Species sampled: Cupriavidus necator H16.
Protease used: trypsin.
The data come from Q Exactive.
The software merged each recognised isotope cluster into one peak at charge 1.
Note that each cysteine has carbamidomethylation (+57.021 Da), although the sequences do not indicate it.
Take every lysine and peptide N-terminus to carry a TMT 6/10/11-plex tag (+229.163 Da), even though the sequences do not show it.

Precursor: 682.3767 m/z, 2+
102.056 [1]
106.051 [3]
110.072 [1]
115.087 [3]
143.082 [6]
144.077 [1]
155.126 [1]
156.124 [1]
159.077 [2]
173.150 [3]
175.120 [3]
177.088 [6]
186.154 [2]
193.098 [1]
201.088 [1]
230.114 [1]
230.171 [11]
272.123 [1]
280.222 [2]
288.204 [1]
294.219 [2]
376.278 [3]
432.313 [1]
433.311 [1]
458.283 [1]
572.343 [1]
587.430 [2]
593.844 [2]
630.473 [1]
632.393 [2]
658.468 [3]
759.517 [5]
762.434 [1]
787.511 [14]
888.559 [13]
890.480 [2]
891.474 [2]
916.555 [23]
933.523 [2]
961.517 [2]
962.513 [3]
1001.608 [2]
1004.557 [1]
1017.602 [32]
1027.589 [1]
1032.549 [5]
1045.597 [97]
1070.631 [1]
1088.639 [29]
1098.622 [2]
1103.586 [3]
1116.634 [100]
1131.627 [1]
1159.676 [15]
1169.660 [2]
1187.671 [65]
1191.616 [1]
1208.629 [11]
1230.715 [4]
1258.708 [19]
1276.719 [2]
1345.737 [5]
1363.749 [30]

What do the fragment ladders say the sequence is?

The 2+ precursor ion, m/z 682.3767, has neutral mass 1362.739 Da.

b series, N-terminal residue first, counted from a proton (1.007):
b1 587.430: +586.423 = K(+229.16) with the terminal +229.16
b2 658.468: +71.038 = A
b3 787.511: +129.043 = E
b4 916.555: +129.044 = E
b5 1045.597: +129.042 = E
b6 1116.634: +71.037 = A
b7 1187.671: +71.037 = A
b8 1258.708: +71.037 = A
Mass difference, last b ion to MH+ minus H2O: 87.03 = S

Spectrum assigned to KAEEEAAAS (calc. 1362.740 Da).

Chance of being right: 99%
Labelled peaks:
- y1, 106.051
- y2, 177.088
- b1, 587.430
- b2, 658.468
- b3, 787.511
- b4, 916.555
- b5, 1045.597
- b6, 1116.634
- b7, 1187.671
- b8, 1258.708
- y2-H2O, 159.077
- y3-H2O, 230.114
- b5-H2O, 1027.589
- b6-H2O, 1098.622
- b7-H2O, 1169.660
- a2, 630.473
- a3, 759.517
- a4, 888.559
- a5, 1017.602
- a6, 1088.639
- a7, 1159.676
- a8, 1230.715
- prec, 1363.749
- internal-AA-CO, 115.087
- internal-AA, 143.082
- internal-AE, 201.088
- internal-EAA, 272.123
- E immonium, 102.056
- whole tag, 230.171